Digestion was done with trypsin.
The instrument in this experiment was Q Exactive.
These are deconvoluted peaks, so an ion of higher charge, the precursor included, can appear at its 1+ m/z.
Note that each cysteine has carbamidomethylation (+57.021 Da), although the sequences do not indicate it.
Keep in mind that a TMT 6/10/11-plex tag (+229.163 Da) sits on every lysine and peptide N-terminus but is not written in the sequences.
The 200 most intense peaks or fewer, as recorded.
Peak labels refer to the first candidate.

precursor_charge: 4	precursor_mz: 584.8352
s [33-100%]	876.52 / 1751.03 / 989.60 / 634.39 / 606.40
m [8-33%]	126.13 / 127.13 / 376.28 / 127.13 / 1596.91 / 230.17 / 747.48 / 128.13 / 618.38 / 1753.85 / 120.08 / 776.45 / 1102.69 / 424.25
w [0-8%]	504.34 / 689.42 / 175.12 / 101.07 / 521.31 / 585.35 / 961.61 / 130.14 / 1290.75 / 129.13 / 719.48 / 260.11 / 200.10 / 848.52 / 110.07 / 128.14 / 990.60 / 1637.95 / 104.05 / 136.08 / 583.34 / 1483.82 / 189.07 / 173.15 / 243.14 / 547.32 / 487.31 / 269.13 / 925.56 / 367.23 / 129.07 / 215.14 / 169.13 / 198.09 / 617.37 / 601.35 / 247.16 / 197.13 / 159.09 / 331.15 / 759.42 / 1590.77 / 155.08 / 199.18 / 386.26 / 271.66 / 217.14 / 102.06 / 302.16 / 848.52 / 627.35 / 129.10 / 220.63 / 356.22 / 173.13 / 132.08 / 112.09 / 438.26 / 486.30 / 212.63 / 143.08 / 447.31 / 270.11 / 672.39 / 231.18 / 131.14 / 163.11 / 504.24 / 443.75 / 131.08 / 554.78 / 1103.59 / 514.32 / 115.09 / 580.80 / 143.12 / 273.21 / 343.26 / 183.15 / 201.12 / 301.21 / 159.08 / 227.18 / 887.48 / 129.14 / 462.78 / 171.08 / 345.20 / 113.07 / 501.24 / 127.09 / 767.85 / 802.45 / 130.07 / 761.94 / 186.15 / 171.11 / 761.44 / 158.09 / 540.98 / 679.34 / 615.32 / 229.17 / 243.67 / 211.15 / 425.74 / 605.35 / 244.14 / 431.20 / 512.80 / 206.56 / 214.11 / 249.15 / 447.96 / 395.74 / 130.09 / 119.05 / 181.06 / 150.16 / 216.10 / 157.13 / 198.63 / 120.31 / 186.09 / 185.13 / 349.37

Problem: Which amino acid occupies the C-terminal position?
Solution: The residue is lysine (K).

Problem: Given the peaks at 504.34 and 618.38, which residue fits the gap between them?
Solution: They sit 114.04 apart, and that matches asparagine (N) (residue mass 114.04).

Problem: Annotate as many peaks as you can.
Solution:
101.07  imm. Q
102.06  imm. E
104.05  imm. M
110.07  imm. H
115.09  internal AA-CO
126.13  reporter
127.09  internal GP-CO
127.13  reporter
127.13  reporter
128.13  reporter
128.14  reporter
129.07  internal GA
129.13  reporter
129.14  reporter
130.14  reporter
131.08  internal SA-CO
131.14  reporter
143.08  internal AA
155.08  internal GP
158.09  internal AN-CO
159.08  internal SA
183.15  internal PI-CO
186.09  internal AN
189.07  internal MG
198.09  internal QS-H2O
199.18  internal IL-CO
200.10  internal AQ
211.15  internal PI
212.63  b2^2+
215.14  internal LE-CO
216.10  internal QS
227.18  internal IL
230.17  cleaved tag
231.18  cleaved tag isotope
243.14  internal LE
244.14  internal LE isotope
260.11  internal MGA
302.16  internal IMG
331.15  internal MGAA
356.22  internal ILE
367.23  b1
376.28  y1
424.25  b2
443.75  y6-H2O^2+
486.30  b7-H2O^2+
487.31  y2-NH3
504.34  y2
521.31  b3
601.35  y3-NH3
606.40  a4
617.37  b9^2+
618.38  y3
634.39  b4
672.39  y4-NH3
689.42  y4
719.48  a5
747.48  b5
759.42  y5-NH3
776.45  y5
848.52  a6
876.52  b6
887.48  y6-NH3
961.61  a7
989.60  b7
990.60  b7 isotope
1102.69  b8
1290.75  b10

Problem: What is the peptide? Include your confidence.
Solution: HGPILEIIMGAAQSANQK, almost certain

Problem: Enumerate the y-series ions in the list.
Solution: y1, y2, y3, y4 and y5.

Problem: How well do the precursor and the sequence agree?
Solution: The theoretical value, m/z 584.8345, yields a relative error of +1.2 ppm.